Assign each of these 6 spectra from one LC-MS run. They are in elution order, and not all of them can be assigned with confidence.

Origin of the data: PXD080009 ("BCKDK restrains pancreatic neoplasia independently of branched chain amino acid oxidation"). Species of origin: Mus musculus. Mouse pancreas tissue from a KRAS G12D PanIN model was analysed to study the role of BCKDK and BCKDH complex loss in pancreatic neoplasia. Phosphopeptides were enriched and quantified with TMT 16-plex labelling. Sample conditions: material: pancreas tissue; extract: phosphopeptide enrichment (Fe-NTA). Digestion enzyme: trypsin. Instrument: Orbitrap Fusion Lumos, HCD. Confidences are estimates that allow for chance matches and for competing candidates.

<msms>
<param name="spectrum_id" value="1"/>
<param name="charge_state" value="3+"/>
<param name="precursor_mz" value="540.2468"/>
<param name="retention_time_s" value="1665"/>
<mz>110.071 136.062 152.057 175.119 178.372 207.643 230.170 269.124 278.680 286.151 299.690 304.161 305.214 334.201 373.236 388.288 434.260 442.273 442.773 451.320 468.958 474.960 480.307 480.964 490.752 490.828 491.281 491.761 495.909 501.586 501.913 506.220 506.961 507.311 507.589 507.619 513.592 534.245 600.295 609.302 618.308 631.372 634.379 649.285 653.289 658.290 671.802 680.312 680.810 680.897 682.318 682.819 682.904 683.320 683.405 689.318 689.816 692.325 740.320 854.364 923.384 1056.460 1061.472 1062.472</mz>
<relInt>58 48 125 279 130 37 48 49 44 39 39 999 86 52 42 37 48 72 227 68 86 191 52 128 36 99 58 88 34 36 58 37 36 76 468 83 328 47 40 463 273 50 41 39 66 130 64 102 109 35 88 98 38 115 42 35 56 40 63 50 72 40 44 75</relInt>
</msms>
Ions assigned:
| m/z | ion |
|---|---|
| 175.119 | y1 |
| 304.161 | y2 |
| 506.220 | y4 |
| 653.289 | y5 |
| 740.320 | y6 |
| 854.364 | y7 |
| 442.273 | b1 |
| 299.690 | b2(2+) |
| 658.290 | b8(2+) |
| 286.151 | y2-18 |
| 923.384 | y8-98 |
| 334.201 | b3-98(2+) |
| 609.302 | b8-98(2+) |
| 649.285 | b8-18(2+) |
| 507.589 | p-98(3+) |
| 534.245 | p-18(3+) |
| 110.071 | imm. H |
| 305.214 | whole tag |
Top hit: (tmtpro)-HRS(ph)NSFSDER
ID confidence: 0.99
Explained intensity: 45%
Backbone bonds with an ion: 8 of 9
Observed mass: 1617.719 Da

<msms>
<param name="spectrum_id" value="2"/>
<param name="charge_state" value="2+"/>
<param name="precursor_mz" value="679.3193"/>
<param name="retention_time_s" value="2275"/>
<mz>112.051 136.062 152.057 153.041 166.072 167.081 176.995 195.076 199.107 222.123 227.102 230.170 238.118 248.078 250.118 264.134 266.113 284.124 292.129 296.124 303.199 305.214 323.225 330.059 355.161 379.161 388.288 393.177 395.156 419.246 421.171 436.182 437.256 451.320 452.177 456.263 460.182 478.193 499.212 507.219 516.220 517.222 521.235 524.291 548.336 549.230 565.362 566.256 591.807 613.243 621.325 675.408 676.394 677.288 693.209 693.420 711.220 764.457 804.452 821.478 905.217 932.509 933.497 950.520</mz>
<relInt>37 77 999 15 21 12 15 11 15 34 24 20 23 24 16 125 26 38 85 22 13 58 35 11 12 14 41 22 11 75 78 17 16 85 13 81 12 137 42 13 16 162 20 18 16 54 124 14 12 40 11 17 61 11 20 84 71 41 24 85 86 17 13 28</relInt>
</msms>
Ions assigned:
| m/z | ion |
|---|---|
| 451.320 | y1 |
| 565.362 | y2 |
| 693.420 | y3 |
| 764.457 | y4 |
| 821.478 | y5 |
| 950.520 | y6 |
| 524.291 | y7(2+) |
| 548.336 | y2-17 |
| 675.408 | y3-18 |
| 676.394 | y3-17 |
| 804.452 | y5-17 |
| 932.509 | y6-18 |
| 933.497 | y6-17 |
| 305.214 | whole tag |
Top hit: (ac)-TS(ph)PEGAQNK(tmtpro)
ID confidence: 0.95
Explained intensity: 19%
Backbone bonds with an ion: 7 of 8
Observed mass: 1356.624 Da

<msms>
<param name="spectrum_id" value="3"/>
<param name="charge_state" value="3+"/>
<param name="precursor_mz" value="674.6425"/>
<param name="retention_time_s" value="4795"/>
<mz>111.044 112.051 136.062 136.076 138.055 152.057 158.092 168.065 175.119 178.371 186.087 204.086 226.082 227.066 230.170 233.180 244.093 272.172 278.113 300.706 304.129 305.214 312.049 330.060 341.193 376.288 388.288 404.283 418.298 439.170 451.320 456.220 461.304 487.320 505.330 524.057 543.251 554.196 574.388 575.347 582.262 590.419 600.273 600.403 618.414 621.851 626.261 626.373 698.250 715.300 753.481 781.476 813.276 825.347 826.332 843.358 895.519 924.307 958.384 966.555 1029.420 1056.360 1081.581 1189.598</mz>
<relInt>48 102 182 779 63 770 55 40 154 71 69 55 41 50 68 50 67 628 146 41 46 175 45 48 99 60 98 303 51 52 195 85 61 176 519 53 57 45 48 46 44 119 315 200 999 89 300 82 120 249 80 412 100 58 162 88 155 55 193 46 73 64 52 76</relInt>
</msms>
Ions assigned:
| m/z | ion |
|---|---|
| 175.119 | y1 |
| 272.172 | y2 |
| 439.170 | y3 |
| 554.196 | y4 |
| 698.250 | y6 |
| 813.276 | y7 |
| 1056.360 | y9 |
| 404.283 | b1 |
| 505.330 | b2 |
| 618.414 | b3 |
| 781.476 | b4 |
| 895.519 | b5 |
| 966.555 | b6 |
| 1081.581 | b7 |
| 158.092 | y1-17 |
| 341.193 | y3-98 |
| 456.220 | y4-98 |
| 543.251 | y5-98 |
| 600.273 | y6-98 |
| 715.300 | y7-98 |
| 843.358 | y8-98 |
| 924.307 | y8-17 |
| 958.384 | y9-98 |
| 1029.420 | y10-98 |
| 487.320 | b2-18 |
| 600.403 | b3-18 |
| 376.288 | a1 |
| 590.419 | a3 |
| 753.481 | a4 |
| 186.087 | internal-NA |
| 244.093 | internal-DQ |
| 278.113 | internal-YN |
| 136.076 | imm. Y |
| 305.214 | whole tag |
Top hit: (tmtpro)-VTLYNADQDGSDS(ph)PR
ID confidence: 0.99
Explained intensity: 69%
Backbone bonds with an ion: 13 of 14
Observed mass: 2020.906 Da

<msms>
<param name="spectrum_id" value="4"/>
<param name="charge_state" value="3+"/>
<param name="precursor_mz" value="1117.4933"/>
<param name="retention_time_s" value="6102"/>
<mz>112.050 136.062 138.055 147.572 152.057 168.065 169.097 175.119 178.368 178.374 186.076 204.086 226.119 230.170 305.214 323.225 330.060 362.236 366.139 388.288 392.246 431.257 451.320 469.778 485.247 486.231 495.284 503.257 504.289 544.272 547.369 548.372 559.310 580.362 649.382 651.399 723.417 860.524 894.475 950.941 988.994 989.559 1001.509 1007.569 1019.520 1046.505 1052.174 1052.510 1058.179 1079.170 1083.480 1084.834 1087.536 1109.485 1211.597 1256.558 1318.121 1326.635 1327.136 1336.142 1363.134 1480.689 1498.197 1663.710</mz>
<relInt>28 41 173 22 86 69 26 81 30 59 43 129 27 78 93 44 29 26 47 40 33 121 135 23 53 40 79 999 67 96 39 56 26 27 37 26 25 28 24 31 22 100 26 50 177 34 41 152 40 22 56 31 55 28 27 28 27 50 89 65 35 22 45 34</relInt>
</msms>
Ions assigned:
| m/z | ion |
|---|---|
| 175.119 | y1 |
| 503.257 | y5 |
| 1109.485 | y11 |
| 1256.558 | y12 |
| 1083.480 | y20(2+) |
| 362.236 | b1 |
| 485.247 | y5-18 |
| 486.231 | y5-17 |
| 431.257 | b2-98 |
| 392.246 | b5-98(2+) |
| 1087.536 | b7-98 |
| 544.272 | b7-98(2+) |
| 1318.121 | b21-98(2+) |
| 1084.834 | p-98(3+) |
| 305.214 | whole tag |
Top hit: (tmtpro)-GS(ph)PVRHS(ph)PPELSQEEFGESFADPGSSR
ID confidence: 0.65
Other contenders: (tmtpro)-GS(ph)PVRHSPPELS(ph)QEEFGESFADPGSSR - 0.20
Observed mass: 3349.458 Da

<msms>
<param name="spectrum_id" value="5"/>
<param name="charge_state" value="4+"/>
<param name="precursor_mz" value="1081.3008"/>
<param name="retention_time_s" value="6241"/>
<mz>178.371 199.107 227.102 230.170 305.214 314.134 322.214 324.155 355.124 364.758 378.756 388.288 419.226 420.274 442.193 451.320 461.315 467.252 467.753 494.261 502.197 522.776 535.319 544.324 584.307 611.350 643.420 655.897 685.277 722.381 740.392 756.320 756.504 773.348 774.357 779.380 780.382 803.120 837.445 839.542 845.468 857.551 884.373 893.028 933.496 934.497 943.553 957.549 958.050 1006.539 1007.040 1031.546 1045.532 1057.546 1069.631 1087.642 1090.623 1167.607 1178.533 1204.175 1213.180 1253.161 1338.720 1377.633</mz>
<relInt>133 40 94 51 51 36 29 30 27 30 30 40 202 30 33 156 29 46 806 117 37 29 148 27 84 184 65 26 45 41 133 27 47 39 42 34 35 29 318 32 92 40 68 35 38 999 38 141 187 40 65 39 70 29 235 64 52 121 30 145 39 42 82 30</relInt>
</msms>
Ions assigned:
| m/z | ion |
|---|---|
| 451.320 | y1 |
| 611.350 | y2 |
| 740.392 | y3 |
| 837.445 | y4 |
| 419.226 | y4(2+) |
| 934.497 | y5 |
| 467.753 | y5(2+) |
| 461.315 | b1 |
| 1167.607 | b7 |
| 584.307 | b7(2+) |
| 1006.539 | b12(2+) |
| 1253.161 | b17(2+) |
| 722.381 | y3-18 |
| 1045.532 | y6-17 |
| 522.776 | y6-18(2+) |
| 643.420 | b3-98 |
| 322.214 | b3-98(2+) |
| 756.504 | b4-98 |
| 378.756 | b4-98(2+) |
| 857.551 | b5-98 |
| 1069.631 | b7-98 |
| 535.319 | b7-98(2+) |
| 893.028 | b11-98(2+) |
| 933.496 | b11-17(2+) |
| 957.549 | b12-98(2+) |
| 1204.175 | b17-98(2+) |
| 199.107 | internal-TP |
| 227.102 | internal-PE |
| 314.134 | internal-TPD |
| 324.155 | internal-EPP |
| 442.193 | internal-PESQ |
| 494.261 | internal-PPALD |
| 845.468 | internal-PEK(tmtpro)GE |
| 305.214 | whole tag |
| 958.050 | b12-98(2+) 13C |
| 1007.040 | b12(2+) 13C |
Top hit: (tmtpro)-RLS(ph)LTPDPEK(tmtpro)GEPPALDPESQGGEAQPPEC(cam)K(tmtpro)
ID confidence: 0.85
Explained intensity: 80%
Backbone bonds with an ion: 9 of 30
Observed mass: 4321.174 Da

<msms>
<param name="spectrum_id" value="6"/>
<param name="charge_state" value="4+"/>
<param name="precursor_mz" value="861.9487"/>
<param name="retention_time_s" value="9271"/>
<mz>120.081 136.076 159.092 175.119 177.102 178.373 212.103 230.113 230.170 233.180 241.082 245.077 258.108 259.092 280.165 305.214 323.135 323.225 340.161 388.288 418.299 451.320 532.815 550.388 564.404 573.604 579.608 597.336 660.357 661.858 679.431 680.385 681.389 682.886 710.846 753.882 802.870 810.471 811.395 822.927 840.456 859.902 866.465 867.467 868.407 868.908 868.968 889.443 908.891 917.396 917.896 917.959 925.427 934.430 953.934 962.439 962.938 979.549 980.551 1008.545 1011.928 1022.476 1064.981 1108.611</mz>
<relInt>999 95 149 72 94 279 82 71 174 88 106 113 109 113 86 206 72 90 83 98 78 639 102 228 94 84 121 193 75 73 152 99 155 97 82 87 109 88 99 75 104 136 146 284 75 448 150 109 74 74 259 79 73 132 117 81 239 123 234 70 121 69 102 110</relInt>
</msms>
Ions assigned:
| m/z | ion |
|---|---|
| 451.320 | y1 |
| 550.388 | y2 |
| 679.431 | y3 |
| 810.471 | y4 |
| 753.882 | y21(4+) |
| 889.443 | b10(2+) |
| 917.959 | b11(2+) |
| 682.886 | b7-98(2+) |
| 822.927 | b9-18(2+) |
| 840.456 | b10-98(2+) |
| 868.968 | b11-98(2+) |
| 120.081 | imm. F |
| 305.214 | whole tag |
Top hit: (tmtpro)-QK(tmtpro)SLDS(ph)DLSDGPVTVQEFMEVK(tmtpro)
ID confidence: 0.55
Other contenders: (tmtpro)-QK(tmtpro)S(ph)LDSDLSDGPVTVQEFMEVK(tmtpro) - 0.30; (tmtpro)-QK(tmtpro)SLDSDLS(ph)DGPVTVQEFMEVK(tmtpro) - 0.05
Observed mass: 3443.766 Da